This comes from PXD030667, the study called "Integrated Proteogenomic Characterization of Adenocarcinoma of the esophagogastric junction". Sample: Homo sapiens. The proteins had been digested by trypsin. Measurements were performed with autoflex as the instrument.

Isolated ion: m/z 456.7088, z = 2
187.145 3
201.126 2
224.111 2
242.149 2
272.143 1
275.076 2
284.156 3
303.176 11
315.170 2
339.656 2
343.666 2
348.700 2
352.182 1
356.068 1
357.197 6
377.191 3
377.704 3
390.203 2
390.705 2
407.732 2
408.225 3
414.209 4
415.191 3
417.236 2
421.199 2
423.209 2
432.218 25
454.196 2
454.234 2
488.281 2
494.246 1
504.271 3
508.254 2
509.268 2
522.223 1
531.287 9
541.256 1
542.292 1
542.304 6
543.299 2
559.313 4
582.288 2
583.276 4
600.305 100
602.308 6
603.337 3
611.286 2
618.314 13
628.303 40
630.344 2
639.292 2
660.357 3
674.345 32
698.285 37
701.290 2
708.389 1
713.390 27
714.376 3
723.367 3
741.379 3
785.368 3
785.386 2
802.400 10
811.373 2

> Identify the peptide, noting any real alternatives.
TLS(+79.97)VEQR
Match probability: 99%

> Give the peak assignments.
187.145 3 a2
201.126 2 ?
224.111 2 ?
242.149 2 ?
272.143 1 ?
275.076 2 ?
284.156 3 b3-H3PO4
303.176 11 y2
315.170 2 ?
339.656 2 ?
343.666 2 ?
348.700 2 ?
352.182 1 ?
356.068 1 ?
357.197 6 y6-H3PO4^2
377.191 3 ?
377.704 3 ?
390.203 2 ?
390.705 2 ?
407.732 2 ?
408.225 3 ?
414.209 4 y3-H2O
415.191 3 y3-NH3
417.236 2 ?
421.199 2 ?
423.209 2 ?
432.218 25 y3
454.196 2 ?
454.234 2 ?
488.281 2 ?
494.246 1 ?
504.271 3 ?
508.254 2 ?
509.268 2 ?
522.223 1 ?
531.287 9 y4
541.256 1 ?
542.292 1 ?
542.304 6 ?
543.299 2 ?
559.313 4 ?
582.288 2 ?
583.276 4 ?
600.305 100 y5-H3PO4
602.308 6 ?
603.337 3 ?
611.286 2 ?
618.314 13 ?
628.303 40 ?
630.344 2 ?
639.292 2 ?
660.357 3 ?
674.345 32 ?
698.285 37 y5
701.290 2 ?
708.389 1 ?
713.390 27 y6-H3PO4
714.376 3 ?
723.367 3 ?
741.379 3 ?
785.368 3 ?
785.386 2 ?
802.400 10 ?
811.373 2 y6

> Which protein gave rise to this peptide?
E3 ubiquitin-protein ligase RNF123 (RNF123, Q5XPI4), residues 709 to 715.

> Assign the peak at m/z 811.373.
What appears at m/z 811.373 is y6, namely the last 6 residues (LSVEQR), charge 1+.

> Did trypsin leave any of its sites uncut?
Zero missed sites.